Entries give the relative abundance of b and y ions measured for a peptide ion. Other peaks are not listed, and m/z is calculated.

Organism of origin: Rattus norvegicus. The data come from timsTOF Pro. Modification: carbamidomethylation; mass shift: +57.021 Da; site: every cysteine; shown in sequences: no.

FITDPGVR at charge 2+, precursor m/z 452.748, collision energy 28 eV
<peaks>
	{261.160, 672} (b2+)
	{331.209, 209} (y3+)
	{428.262, 999} (y4+)
	{543.289, 427} (y5+)
	{644.336, 418} (y6+)
	{757.420, 718} (y7+)
</peaks>

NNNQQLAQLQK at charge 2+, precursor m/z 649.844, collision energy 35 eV
<peaks>
	{275.171, 833} (y2+)
	{343.136, 416} (b3+)
	{388.255, 500} (y3+)
	{471.195, 953} (b4+)
	{516.314, 971} (y4+)
	{587.351, 999} (y5+)
	{599.253, 416} (b5+)
	{700.435, 601} (y6+)
	{712.337, 509} (b6+)
	{783.374, 389} (b7+)
	{828.494, 980} (y7+)
	{911.433, 176} (b8+)
	{956.552, 721} (y8+)
	{1024.517, 176} (b9+)
	{1070.595, 444} (y9+)
	{1152.576, 222} (b10+)
</peaks>

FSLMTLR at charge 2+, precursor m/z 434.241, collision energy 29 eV
<peaks>
	{235.108, 98} (b2+)
	{288.203, 286} (y2+)
	{348.192, 96} (b3+)
	{389.251, 202} (y3+)
	{520.291, 328} (y4+)
	{633.375, 921} (y5+)
	{720.407, 999} (y6+)
</peaks>

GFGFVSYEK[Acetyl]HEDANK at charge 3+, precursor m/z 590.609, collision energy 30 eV
<peaks>
	{261.156, 422} (y2+)
	{262.119, 344} (b3+)
	{332.193, 405} (y3+)
	{409.187, 333} (b4+)
	{442.217, 710} (y7++)
	{447.220, 405} (y4+)
	{506.738, 444} (y8++)
	{508.255, 322} (b5+)
	{576.262, 272} (y5+)
	{588.270, 511} (y9++)
	{631.786, 494} (y10++)
	{681.320, 999} (y11++)
	{713.321, 305} (y6+)
	{754.854, 422} (y12++)
	{783.365, 894} (y13++)
	{883.427, 383} (y7+)
	{1012.469, 261} (y8+)
	{1057.499, 55} (b9+)
	{1175.533, 183} (y9+)
	{1262.565, 283} (y10+)
	{1361.633, 139} (y11+)
</peaks>

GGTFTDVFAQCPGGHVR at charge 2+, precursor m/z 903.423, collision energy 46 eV
<peaks>
	{464.214, 439} (b5+)
	{468.268, 497} (y4+)
	{525.289, 392} (y5+)
	{579.241, 481} (b6+)
	{622.342, 769} (y6+)
	{678.309, 999} (b7+)
	{782.373, 795} (y7+)
	{825.378, 612} (b8+)
	{896.415, 476} (b9+)
	{910.431, 596} (y8+)
	{981.468, 727} (y9+)
	{1024.473, 559} (b10+)
	{1128.537, 743} (y10+)
	{1184.504, 178} (b11+)
	{1227.605, 309} (y11+)
	{1342.632, 481} (y12+)
	{1443.680, 293} (y13+)
	{1532.659, 115} (b15+)
</peaks>